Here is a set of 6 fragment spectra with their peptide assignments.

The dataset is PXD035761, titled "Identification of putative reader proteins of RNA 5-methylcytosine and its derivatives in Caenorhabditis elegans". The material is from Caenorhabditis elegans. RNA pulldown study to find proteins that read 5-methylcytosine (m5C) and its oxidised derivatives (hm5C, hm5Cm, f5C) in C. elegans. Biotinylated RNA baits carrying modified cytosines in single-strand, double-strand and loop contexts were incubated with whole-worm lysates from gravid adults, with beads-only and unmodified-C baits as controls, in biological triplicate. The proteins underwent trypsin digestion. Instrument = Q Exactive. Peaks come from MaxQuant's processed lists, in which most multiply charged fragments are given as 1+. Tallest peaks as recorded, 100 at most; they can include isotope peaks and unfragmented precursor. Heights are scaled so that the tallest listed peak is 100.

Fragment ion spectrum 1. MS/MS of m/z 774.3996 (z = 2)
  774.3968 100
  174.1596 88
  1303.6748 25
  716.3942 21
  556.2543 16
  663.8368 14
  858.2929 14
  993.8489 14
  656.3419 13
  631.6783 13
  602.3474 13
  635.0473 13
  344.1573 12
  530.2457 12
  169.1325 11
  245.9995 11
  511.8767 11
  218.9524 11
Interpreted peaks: 602.35 y5, 716.39 y6, 774.40 precursor++, 1303.67 y11
ID: IMTNQMLNVNLEK - 90%
Calculated mass: 1546.7847 Da
Explained intensity: 39%
Cleavages seen: 3 of 12
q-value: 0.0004
From protein: Protein mel-28 (mel-28, Q18508)
Organism: Caenorhabditis elegans
Observed mass: 1546.785 Da
Stretches of unproven order: I1-M2, T3-L7, V9-K13

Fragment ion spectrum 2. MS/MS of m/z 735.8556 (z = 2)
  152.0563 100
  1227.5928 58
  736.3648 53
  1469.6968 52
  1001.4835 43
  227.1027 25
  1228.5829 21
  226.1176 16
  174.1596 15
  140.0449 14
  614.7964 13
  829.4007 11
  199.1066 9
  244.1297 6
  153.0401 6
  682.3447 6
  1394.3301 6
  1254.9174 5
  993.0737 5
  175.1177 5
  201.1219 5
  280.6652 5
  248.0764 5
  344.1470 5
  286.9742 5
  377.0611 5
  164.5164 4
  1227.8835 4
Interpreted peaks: 175.12 y1, 226.12 b2-H2O, 227.10 b2-NH3, 244.13 b2, 682.34 y5, 829.40 y6, 1001.48 y8, 1227.59 y10
ID: KDPETAFSLFC[Carbamidomethyl]R - 90%
Calculated mass: 1469.6973 Da
Explained intensity: 34%
Cleavages seen: 5 of 11
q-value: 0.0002
From protein: HMG box domain-containing protein (penr-1, O16487)
Organism: Caenorhabditis elegans
Observed mass: 1469.697 Da
Stretches of unproven order: K1-D2, P3-E4, T5-A6, S8-C11

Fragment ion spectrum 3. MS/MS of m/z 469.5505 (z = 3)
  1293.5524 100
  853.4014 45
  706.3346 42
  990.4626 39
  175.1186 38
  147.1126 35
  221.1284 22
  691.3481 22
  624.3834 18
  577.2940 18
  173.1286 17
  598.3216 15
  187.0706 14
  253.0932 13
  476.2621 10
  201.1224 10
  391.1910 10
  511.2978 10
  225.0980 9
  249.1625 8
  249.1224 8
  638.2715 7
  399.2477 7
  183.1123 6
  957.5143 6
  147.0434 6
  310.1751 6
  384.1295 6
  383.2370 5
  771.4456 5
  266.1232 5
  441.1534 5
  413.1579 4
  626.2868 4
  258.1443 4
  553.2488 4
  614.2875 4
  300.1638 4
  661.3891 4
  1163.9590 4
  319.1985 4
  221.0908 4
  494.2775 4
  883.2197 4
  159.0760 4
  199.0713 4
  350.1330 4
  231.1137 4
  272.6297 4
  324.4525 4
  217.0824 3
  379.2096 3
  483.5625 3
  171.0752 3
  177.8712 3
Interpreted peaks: 175.12 y1, 199.07 internal ES-H2O, 217.08 internal ES, 225.10 internal DH-CO, 253.09 internal DH, 391.19 y3, 441.15 internal GMDH, 553.25 y9++, 577.29 y5, 638.27 y11-H2O++, 706.33 y6, 853.40 y7, 990.46 y8, 1293.55 y11
ID: IGMDHFESVSER - 99%
Calculated mass: 1405.6296 Da
Explained intensity: 52%
Cleavages seen: 8 of 11
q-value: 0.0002
From protein: PIN domain-containing protein (smg-6, Q9BL68)
Organism: Caenorhabditis elegans
Observed mass: 1405.630 Da
Stretches of unproven order: G2-M3, S8-V9, S10-E11

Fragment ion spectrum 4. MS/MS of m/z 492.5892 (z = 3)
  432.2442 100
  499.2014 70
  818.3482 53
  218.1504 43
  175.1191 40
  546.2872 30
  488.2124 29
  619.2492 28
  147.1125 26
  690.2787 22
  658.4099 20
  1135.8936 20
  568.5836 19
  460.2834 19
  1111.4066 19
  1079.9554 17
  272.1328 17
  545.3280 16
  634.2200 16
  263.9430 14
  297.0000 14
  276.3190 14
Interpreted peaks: 147.11 y1, 218.15 y2, 272.13 internal DR, 432.24 y4, 488.21 b4, 545.33 y5, 619.25 b5, 658.41 y6, 690.28 b6, 818.35 b7
ID: DDRTMAQLIVDAK - 99%
Calculated mass: 1474.7450 Da
Explained intensity: 55%
Cleavages seen: 8 of 12
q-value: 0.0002
From protein: Twitchin (unc-22, Q23551)
Organism: Caenorhabditis elegans
Observed mass: 1474.746 Da
Stretches of unproven order: D1-T4, V10-D11

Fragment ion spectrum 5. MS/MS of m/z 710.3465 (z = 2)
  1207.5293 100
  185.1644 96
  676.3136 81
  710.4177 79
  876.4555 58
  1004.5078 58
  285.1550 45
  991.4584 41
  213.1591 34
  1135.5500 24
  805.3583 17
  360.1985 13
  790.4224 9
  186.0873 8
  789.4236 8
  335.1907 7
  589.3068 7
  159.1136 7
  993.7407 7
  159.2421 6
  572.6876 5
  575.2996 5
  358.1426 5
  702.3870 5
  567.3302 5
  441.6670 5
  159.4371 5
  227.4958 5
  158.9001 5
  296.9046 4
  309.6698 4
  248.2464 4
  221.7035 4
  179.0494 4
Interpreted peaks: 185.16 a2, 213.16 b2, 335.19 y3, 676.31 y6, 805.36 y7, 991.46 y9, 1207.53 y11
ID: IVSESVEPEDSTK - 90%
Calculated mass: 1418.6777 Da
Explained intensity: 49%
Cleavages seen: 5 of 12
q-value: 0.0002
From protein: TruB_N domain-containing protein (CELE_Y43B11AR.3, Q9N3X3)
Organism: Caenorhabditis elegans
Observed mass: 1418.678 Da
Stretches of unproven order: I1-V2, S3-E4, S5-V6, P8-D10, S11-K13

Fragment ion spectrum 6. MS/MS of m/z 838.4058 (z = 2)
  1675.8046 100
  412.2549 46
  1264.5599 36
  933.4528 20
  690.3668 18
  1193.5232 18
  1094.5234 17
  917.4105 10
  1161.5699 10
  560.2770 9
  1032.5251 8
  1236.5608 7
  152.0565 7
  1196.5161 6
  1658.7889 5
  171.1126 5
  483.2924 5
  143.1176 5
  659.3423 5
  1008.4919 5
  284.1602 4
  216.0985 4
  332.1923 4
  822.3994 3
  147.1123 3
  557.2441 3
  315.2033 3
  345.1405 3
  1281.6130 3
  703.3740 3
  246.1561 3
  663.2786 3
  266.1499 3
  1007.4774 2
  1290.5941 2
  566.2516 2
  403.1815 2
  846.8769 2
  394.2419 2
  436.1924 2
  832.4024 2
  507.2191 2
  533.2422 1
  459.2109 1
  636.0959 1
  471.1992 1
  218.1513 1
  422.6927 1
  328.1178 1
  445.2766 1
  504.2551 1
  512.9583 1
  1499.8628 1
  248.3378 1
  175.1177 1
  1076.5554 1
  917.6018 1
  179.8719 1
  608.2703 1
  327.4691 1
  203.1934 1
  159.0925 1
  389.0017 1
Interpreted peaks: 147.11 y1, 216.10 internal ASG, 218.15 y2, 266.15 internal APP, 315.20 y3, 394.24 y4-H2O, 412.25 y4, 459.21 b9++, 483.29 y5, 917.41 b9, 1193.52 b11, 1236.56 a12, 1264.56 b12, 1675.80 precursor
ID: RPASGGFEDFEAPPAK - 90%
Calculated mass: 1674.8002 Da
Explained intensity: 57%
Cleavages seen: 6 of 15
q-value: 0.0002
From protein: DNA repair protein brc-2 (brc-2, G5EG86)
Organism: Caenorhabditis elegans
Observed mass: 1674.797 Da
Stretches of unproven order: R1-D9, F10-E11